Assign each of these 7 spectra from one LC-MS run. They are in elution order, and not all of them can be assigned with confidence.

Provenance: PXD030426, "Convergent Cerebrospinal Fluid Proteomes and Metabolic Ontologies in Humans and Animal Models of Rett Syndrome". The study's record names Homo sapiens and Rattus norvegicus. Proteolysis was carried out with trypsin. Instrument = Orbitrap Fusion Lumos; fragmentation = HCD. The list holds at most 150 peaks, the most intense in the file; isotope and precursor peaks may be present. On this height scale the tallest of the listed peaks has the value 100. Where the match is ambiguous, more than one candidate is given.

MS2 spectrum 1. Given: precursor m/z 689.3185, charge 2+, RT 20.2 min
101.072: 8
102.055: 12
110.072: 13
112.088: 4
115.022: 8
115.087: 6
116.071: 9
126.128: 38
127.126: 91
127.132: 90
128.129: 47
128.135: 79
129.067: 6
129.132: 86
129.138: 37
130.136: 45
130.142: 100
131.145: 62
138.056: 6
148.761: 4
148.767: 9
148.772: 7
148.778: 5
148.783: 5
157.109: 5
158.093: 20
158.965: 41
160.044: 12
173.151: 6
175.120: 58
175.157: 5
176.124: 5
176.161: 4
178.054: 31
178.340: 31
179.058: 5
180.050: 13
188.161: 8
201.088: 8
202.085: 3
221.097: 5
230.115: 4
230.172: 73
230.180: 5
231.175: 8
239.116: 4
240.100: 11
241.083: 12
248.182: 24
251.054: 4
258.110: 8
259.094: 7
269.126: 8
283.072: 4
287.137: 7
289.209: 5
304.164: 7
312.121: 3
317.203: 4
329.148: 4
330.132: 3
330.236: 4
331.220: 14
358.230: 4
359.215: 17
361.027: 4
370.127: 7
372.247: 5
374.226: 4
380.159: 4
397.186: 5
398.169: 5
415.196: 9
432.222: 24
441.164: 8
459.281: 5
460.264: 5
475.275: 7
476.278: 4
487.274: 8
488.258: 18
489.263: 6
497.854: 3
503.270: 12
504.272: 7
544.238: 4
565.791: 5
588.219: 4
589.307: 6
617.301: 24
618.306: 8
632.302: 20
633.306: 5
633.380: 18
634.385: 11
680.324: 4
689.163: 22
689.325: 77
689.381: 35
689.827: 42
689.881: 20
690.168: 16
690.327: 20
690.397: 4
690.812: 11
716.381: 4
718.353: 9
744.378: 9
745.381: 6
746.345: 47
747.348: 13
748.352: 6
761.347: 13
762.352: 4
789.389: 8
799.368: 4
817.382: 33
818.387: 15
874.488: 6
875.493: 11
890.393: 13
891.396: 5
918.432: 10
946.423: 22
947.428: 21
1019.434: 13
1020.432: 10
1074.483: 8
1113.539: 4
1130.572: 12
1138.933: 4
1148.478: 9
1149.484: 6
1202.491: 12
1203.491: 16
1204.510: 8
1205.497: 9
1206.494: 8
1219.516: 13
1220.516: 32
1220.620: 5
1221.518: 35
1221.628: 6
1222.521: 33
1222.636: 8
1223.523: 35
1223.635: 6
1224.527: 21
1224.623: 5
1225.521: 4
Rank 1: (+229.16)-EEEEAEQER
Confidence: high, 99%
Marked peaks: 130.142 tag reporter | 127.126 tag reporter | 127.132 tag reporter | 129.132 tag reporter | 128.135 tag reporter | 689.325 parent++ | 230.172 tag ion | 131.145 tag reporter | 175.120 y1 | 128.129 tag reporter | 746.345 b4 | 130.136 tag reporter | 689.827 parent++ M+1 | 126.128 tag reporter | 129.138 tag reporter | 817.382 b5 | 617.301 b3 | 432.222 y3 | 946.423 b6 | 947.428 b6 M+1 | 690.327 parent++ M+2 | 158.093 y1-NH3 | 632.302 y5 | 488.258 b2 | 359.215 b1 | 818.387 b5 M+1 | 331.220 a1 | 1019.434 y8 | 747.348 b4 M+1 | 890.393 y7 | 761.347 y6 | 102.055 imm. E | 1020.432 y8 M+1 | 918.432 a6 | 718.353 a4 | 415.196 y3-NH3 | 1074.483 b7 | 618.306 b3 M+1 | 101.072 imm. Q | 789.389 a5 | 231.175 tag ion M+1 | 287.137 y2-NH3 | 304.164 y2 | 589.307 a3 | 748.352 b4 M+2 | 489.263 b2 M+1 | 176.124 y1 M+1 | 633.306 y5 M+1 | 460.264 a2 | 891.396 y7 M+1 | 157.109 y1-H2O | 762.352 y6 M+1 | 680.324 parent-H2O++ | 329.148 int. AEQ | 799.368 b5-H2O | 544.238 y4-NH3 | 112.088 imm. R-NH3 | 330.132 int. EEA | 312.121 int. EEA-H2O

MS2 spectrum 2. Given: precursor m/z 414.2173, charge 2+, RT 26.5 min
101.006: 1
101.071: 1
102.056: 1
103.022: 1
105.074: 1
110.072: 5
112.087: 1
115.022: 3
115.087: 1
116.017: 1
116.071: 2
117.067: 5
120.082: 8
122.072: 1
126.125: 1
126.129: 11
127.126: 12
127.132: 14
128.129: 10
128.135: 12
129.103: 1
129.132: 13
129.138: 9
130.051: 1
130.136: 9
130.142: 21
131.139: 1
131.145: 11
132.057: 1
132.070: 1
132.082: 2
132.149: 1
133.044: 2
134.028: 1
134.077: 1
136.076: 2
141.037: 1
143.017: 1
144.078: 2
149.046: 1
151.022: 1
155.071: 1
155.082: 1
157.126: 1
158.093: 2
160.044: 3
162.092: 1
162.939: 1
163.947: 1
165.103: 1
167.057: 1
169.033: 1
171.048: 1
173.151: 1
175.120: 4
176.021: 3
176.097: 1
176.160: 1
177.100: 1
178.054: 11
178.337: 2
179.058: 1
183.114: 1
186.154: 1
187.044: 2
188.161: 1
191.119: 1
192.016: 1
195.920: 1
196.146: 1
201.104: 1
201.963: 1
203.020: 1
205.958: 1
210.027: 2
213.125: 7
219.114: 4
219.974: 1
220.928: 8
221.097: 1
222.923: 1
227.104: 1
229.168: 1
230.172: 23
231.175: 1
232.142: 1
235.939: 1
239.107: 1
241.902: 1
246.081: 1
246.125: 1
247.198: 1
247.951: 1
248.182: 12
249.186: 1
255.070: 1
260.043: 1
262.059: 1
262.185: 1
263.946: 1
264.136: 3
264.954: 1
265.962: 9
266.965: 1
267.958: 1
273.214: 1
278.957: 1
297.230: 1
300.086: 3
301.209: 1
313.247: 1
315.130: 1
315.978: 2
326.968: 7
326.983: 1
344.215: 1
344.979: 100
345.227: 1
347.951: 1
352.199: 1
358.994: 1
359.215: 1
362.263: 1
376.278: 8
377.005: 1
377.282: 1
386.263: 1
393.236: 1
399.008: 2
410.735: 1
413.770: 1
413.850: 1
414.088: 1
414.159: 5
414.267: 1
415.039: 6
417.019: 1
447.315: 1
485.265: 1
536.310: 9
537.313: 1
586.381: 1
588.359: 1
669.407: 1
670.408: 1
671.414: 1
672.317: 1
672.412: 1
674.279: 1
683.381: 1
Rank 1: not identified

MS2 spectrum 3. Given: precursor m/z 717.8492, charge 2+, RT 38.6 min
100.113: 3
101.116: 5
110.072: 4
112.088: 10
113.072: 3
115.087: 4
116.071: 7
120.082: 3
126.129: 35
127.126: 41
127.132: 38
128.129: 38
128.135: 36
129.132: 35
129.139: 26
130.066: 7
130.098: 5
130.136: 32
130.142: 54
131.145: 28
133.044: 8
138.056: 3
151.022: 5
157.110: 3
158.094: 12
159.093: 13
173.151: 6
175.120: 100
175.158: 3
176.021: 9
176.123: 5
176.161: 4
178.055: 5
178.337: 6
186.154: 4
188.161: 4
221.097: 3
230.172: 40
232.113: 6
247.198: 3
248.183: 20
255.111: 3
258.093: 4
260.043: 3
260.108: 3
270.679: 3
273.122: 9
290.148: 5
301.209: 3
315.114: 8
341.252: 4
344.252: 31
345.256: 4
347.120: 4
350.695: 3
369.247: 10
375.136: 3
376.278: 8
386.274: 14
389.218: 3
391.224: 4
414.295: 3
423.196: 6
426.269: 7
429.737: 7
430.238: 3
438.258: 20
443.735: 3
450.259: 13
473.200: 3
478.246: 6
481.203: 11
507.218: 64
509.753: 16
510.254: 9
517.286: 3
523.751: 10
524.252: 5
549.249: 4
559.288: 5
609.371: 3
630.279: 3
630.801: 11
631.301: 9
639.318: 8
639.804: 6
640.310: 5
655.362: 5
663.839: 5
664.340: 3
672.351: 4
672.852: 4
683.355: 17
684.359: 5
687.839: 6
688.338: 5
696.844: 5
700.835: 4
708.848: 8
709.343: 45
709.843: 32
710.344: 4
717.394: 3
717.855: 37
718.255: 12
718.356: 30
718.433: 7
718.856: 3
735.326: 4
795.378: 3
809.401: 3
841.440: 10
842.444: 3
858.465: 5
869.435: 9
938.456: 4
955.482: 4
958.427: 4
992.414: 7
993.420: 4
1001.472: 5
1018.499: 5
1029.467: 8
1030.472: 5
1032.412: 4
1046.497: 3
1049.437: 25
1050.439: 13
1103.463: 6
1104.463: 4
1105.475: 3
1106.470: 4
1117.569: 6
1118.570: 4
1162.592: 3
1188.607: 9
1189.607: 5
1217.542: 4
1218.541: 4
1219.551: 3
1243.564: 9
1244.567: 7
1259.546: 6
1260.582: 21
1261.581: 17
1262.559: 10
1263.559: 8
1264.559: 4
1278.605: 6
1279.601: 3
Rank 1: (+229.16)-RGPC(+57.02)WC(+57.02)VDR
Confidence: high, 99%
Marked peaks: 175.120 y1 | 130.142 tag reporter | 709.343 parent-NH3++ | 127.126 tag reporter | 230.172 tag ion | 127.132 tag reporter | 128.129 tag reporter | 717.855 parent++ | 128.135 tag reporter | 126.129 tag reporter | 129.132 tag reporter | 709.843 parent-NH3++ M+1 | 130.136 tag reporter | 718.356 parent++ M+1 | 131.145 tag reporter | 129.139 tag reporter | 1049.437 y8 | 1260.582 b8 | 1261.581 b8 M+1 | 683.355 b4-NH3 | 386.274 b1 | 159.093 imm. W | 1050.439 y8 M+1 | 158.094 y1-NH3 | 630.801 b8++ | 523.751 b6++ | 112.088 imm. R-NH3 | 1243.564 b8-NH3 | 869.435 b5-NH3 | 631.301 b8++ M+1 | 273.122 y2-NH3 | 133.044 imm. C(cam) | 1029.467 b6-NH3 | 315.114 int. GPC(+57.02) | 708.848 parent-H2O++ | 426.269 b2-NH3 | 992.414 y7 | 1244.567 b8-NH3 M+1 | 1018.499 a6 | 176.123 y1 M+1 | 1030.472 b6-NH3 M+1 | 290.148 y2 | 524.252 b6++ M+1 | 684.359 b4-NH3 M+1 | 1032.412 y8-NH3 | 710.344 parent-NH3++ M+2 | 549.249 y4 | 735.326 y5 | 993.420 y7 M+1 | 389.218 y3 | 157.110 y1-H2O | 718.856 parent++ M+2 | 350.695 b4++ | 375.136 int. C(+57.02)VD | 443.735 b5++ | 1046.497 b6

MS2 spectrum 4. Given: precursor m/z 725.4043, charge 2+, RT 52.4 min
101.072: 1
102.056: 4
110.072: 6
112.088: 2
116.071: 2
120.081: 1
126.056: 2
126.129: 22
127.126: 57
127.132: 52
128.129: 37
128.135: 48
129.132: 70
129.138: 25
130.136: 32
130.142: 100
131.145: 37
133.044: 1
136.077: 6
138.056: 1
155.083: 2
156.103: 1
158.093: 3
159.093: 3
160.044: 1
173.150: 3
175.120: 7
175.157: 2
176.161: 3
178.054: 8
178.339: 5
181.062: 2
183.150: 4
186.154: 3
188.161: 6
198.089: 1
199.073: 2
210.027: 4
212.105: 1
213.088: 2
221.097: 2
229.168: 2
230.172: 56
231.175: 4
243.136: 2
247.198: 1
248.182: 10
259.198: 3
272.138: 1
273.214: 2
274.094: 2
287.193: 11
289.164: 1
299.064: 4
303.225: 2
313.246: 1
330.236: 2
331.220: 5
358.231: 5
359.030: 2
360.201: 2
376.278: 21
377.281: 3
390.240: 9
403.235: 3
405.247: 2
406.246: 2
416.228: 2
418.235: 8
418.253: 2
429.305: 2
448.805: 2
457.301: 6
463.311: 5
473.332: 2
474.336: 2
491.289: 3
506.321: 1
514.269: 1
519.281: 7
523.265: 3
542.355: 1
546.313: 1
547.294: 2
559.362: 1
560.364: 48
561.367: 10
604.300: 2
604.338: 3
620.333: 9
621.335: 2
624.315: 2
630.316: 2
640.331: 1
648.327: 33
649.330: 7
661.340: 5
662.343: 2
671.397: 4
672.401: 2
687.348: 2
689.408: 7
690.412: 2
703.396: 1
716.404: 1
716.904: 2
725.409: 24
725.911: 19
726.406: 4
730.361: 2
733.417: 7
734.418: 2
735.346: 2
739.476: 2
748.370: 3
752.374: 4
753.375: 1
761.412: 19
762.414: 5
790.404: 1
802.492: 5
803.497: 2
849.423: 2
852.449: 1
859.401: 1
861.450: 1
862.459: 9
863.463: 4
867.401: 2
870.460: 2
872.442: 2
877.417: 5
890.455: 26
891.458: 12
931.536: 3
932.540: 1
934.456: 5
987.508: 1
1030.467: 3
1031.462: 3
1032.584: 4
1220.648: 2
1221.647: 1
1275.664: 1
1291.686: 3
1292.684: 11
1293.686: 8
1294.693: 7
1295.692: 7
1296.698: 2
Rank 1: (+229.16)-GMTELEPSK(+229.16)
Confidence: high, 99%
Marked peaks: 130.142 tag reporter | 129.132 tag reporter | 127.126 tag reporter | 230.172 tag ion | 127.132 tag reporter | 560.364 y3 | 128.135 tag reporter | 128.129 tag reporter | 131.145 tag reporter | 648.327 b4 | 130.136 tag reporter | 890.455 b6 | 129.138 tag reporter | 725.409 parent++ | 126.129 tag reporter | 376.278 y1 | 725.911 parent++ M+1 | 761.412 b5 | 891.458 b6 M+1 | 287.193 b1 | 561.367 y3 M+1 | 862.459 a6 | 620.333 a4 | 390.240 a2 | 418.235 b2 | 689.408 y4 | 519.281 b3 | 733.417 a5 | 649.330 b4 M+1 | 762.414 b5 M+1 | 802.492 y5 | 463.311 y2 | 231.175 tag ion M+1 | 863.463 a6 M+1 | 671.397 y4-H2O | 1032.584 y7 | 102.056 imm. E | 726.406 parent++ M+2 | 491.289 a3 | 931.536 y6 | 377.281 y1 M+1 | 259.198 a1 | 716.904 parent-H2O++ M+1 | 734.418 a5 M+1 | 621.335 a4 M+1 | 630.316 b4-H2O | 803.497 y5 M+1 | 690.412 y4 M+1 | 243.136 int. EL | 872.442 b6-H2O | 672.401 y4-H2O M+1 | 716.404 parent-H2O++ | 542.355 y3-H2O | 932.540 y6 M+1 | 987.508 b7

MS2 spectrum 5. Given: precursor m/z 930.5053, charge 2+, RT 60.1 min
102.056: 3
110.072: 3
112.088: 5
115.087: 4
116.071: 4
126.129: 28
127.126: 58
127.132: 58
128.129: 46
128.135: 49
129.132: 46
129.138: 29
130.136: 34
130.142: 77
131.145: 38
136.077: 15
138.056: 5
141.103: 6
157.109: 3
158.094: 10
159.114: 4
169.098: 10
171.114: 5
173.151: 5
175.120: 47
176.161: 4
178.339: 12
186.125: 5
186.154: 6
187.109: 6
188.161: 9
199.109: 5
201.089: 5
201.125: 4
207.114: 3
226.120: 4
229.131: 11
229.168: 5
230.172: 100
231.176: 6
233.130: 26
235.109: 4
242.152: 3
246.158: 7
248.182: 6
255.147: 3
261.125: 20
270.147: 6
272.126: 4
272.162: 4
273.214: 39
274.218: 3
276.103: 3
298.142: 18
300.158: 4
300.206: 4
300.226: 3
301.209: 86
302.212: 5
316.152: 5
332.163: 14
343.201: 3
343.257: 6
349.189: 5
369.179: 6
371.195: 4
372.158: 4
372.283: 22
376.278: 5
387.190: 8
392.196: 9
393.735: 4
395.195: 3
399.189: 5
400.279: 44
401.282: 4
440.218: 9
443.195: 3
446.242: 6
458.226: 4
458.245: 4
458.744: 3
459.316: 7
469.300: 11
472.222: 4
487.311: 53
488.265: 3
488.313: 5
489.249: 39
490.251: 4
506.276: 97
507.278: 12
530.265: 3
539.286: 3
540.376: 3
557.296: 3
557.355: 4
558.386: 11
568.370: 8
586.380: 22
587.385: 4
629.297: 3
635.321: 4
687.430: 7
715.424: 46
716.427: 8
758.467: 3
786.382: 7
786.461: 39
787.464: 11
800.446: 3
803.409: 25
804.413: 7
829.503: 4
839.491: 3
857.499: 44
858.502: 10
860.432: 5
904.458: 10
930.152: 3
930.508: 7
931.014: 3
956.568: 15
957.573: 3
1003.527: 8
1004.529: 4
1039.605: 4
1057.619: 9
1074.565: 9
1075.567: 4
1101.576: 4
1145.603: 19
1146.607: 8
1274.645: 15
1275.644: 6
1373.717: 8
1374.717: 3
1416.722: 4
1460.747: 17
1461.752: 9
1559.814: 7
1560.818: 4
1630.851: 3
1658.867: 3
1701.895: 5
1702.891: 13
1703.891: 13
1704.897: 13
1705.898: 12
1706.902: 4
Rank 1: (+229.16)-AVSVEAAVTPAEPYAR
Confidence: high, 99%
Marked peaks: 230.172 tag ion | 506.276 y4 | 301.209 b1 | 130.142 tag reporter | 127.132 tag reporter | 127.126 tag reporter | 487.311 b3 | 128.135 tag reporter | 175.120 y1 | 128.129 tag reporter | 129.132 tag reporter | 715.424 b5 | 857.499 b7 | 400.279 b2 | 786.461 b6 | 273.214 a1 | 489.249 y4-NH3 | 131.145 tag reporter | 130.136 tag reporter | 129.138 tag reporter | 126.129 tag reporter | 233.130 int. PY-CO | 803.409 y7 | 372.283 a2 | 586.380 b4 | 261.125 int. PY | 1145.603 y11 | 298.142 int. PAE | 1460.747 y14 | 956.568 b8 | 136.077 imm. Y | 1274.645 y12 | 332.163 int. PYA | 507.278 y4 M+1 | 787.464 b6 M+1 | 229.131 y2-NH3 | 558.386 a4 | 469.300 b3-H2O | 904.458 y8 | 158.094 y1-NH3 | 858.502 b7 M+1 | 169.098 int. PA | 392.196 y3-NH3 | 1461.752 y14 M+1 | 1057.619 b9 | 1074.565 y10 | 716.427 b5 M+1 | 1003.527 y9 | 568.370 b4-H2O | 1373.717 y13 | 387.190 int. SVEA | 1146.607 y11 M+1 | 459.316 a3 | 687.430 a5 | 1559.814 y15 | 930.508 parent++ | 804.413 y7 M+1 | 786.382 y7-NH3 | 246.158 y2 | 187.109 int. VS | 1275.644 y12 M+1 | 231.176 tag ion M+1 | 141.103 int. PA-CO | 270.147 int. TPA | 399.189 int. TPAE | 488.313 b3 M+1 | 302.212 b1 M+1 | 199.109 int. TP | 316.152 int. SVE | 112.088 imm. R-NH3 | 201.089 int. EA | 171.114 int. AV | 829.503 a7 | 371.195 int. VEAA | 201.125 int. VT | 300.158 int. VEA | 635.321 y5 | 587.385 b4 M+1 | 401.282 b2 M+1 | 1560.818 y15 M+1 | 490.251 y4-NH3 M+1 | 1039.605 b9-H2O | 272.126 int. EAA | 159.114 int. VS-CO | 272.162 int. AVT | 1075.567 y10 M+1 | 235.109 int. YA | 1004.529 y9 M+1 | 957.573 b8 M+1 | 629.297 int. PAEPYA | 488.265 y4-H2O | 1374.717 y13 M+1 | 343.201 int. AAVT | 758.467 a6 | 839.491 b7-H2O | 207.114 int. YA-CO | 242.152 int. AAV | 102.056 imm. E | 931.014 parent++ M+1 | 274.218 a1 M+1 | 157.109 y1-H2O | 395.195 int. PAEP

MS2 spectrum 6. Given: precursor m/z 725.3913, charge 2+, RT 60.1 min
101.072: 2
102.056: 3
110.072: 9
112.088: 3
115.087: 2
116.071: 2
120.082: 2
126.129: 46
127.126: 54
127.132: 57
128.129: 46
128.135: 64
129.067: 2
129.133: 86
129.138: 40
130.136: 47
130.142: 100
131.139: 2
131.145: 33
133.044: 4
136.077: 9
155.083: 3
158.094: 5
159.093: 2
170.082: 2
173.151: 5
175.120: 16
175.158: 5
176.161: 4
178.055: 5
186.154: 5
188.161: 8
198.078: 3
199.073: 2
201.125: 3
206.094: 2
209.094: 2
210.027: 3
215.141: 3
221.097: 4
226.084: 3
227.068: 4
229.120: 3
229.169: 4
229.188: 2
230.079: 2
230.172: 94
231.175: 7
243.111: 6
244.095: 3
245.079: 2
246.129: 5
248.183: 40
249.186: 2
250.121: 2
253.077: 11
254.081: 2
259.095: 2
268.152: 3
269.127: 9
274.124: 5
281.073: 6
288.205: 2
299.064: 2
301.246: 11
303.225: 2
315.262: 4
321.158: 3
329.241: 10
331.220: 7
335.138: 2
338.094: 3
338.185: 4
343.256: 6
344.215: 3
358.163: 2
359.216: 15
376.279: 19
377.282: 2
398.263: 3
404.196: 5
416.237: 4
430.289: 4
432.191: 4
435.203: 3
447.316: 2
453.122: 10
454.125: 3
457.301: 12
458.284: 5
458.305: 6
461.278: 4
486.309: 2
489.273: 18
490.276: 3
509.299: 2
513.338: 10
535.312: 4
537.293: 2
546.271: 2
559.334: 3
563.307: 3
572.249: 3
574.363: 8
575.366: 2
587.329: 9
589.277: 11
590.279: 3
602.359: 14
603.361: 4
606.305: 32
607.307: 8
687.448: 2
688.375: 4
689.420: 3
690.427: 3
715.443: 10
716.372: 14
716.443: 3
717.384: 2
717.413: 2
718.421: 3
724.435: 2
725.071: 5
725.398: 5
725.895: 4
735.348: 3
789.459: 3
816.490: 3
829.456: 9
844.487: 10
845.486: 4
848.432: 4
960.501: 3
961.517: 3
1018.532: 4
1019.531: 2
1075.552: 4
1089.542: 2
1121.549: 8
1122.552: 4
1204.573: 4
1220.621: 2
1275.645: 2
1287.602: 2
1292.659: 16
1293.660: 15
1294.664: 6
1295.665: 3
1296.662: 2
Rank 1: (+229.16)-VC(+57.02)IIEPGNYR
Confidence: high, 99%
Marked peaks: 130.142 tag reporter | 230.172 tag ion | 129.133 tag reporter | 128.135 tag reporter | 127.132 tag reporter | 127.126 tag reporter | 130.136 tag reporter | 128.129 tag reporter | 126.129 tag reporter | 129.138 tag reporter | 131.145 tag reporter | 606.305 y5 | 489.273 b2 | 175.120 y1 | 602.359 b3 | 589.277 y5-NH3 | 301.246 a1 | 329.241 b1 | 844.487 b5 | 715.443 b4 | 269.127 int. PGN | 136.077 imm. Y | 574.363 a3 | 607.307 y5 M+1 | 1121.549 y9 | 231.175 tag ion M+1 | 158.094 y1-NH3 | 725.398 parent++ | 1122.552 y9 M+1 | 725.895 parent++ M+1 | 845.486 b5 M+1 | 603.361 b3 M+1 | 461.278 a2 | 432.191 int. PGNY | 338.185 y2 | 848.432 y7 | 133.044 imm. C(cam) | 321.158 y2-NH3 | 961.517 y8 | 590.279 y5-NH3 M+1 | 435.203 y3-NH3 | 816.490 a5 | 112.088 imm. R-NH3 | 716.443 b4 M+1 | 102.056 imm. E | 490.276 b2 M+1 | 735.348 y6 | 335.138 int. GNY | 687.448 a4 | 131.139 tag reporter | 575.366 a3 M+1

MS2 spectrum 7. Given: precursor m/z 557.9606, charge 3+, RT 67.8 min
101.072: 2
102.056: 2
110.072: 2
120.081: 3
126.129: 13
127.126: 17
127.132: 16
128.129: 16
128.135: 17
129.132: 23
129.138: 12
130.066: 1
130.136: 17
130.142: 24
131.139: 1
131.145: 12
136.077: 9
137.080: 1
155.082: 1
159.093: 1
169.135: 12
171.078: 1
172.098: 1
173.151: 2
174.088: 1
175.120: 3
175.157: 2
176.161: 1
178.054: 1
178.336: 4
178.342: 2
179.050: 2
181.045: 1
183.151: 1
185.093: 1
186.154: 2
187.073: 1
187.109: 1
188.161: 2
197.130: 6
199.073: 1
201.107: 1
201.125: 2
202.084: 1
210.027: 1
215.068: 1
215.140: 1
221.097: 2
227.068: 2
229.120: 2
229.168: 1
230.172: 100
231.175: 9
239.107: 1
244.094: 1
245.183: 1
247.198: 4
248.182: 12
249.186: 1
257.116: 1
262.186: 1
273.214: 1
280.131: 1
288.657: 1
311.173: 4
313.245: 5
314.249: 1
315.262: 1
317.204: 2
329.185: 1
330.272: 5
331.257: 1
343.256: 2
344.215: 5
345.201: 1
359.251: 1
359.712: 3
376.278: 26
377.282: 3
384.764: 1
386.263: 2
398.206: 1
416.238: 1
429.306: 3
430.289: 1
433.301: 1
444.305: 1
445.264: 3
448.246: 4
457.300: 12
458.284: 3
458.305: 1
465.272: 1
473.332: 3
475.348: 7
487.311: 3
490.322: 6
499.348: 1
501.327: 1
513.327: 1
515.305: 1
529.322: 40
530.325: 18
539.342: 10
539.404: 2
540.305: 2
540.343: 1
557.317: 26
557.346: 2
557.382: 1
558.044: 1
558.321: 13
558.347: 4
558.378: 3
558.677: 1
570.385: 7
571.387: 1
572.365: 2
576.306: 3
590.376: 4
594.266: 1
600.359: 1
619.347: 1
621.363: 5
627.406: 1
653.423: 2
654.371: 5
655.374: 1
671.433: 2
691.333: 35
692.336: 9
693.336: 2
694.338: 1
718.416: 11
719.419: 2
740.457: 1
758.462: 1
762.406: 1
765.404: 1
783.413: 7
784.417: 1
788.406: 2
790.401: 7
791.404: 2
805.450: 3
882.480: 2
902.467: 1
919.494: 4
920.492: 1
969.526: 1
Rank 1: (+229.16)-SMQDVVEDYK(+229.16)
Confidence: high, 99%
Marked peaks: 230.172 tag ion | 691.333 b4 | 376.278 y1 | 130.142 tag reporter | 129.132 tag reporter | 128.135 tag reporter | 130.136 tag reporter | 127.126 tag reporter | 127.132 tag reporter | 128.129 tag reporter | 126.129 tag reporter | 129.138 tag reporter | 131.145 tag reporter | 539.342 y2 | 231.175 tag ion M+1 | 692.336 b4 M+1 | 136.077 imm. Y | 790.401 b5 | 783.413 y4 | 654.371 y3 | 448.246 b2 | 576.306 b3 | 377.282 y1 M+1 | 791.404 b5 M+1 | 317.204 b1 | 882.480 y5 | 102.056 imm. E | 101.072 imm. Q | 693.336 b4 M+2 | 765.404 y4-H2O | 784.417 y4 M+1 | 655.374 y3 M+1 | 131.139 tag reporter | 694.338 b4 M+3 | 762.406 a5 | 137.080 imm. Y M+1 | 359.251 y1-NH3 | 540.343 y2 M+1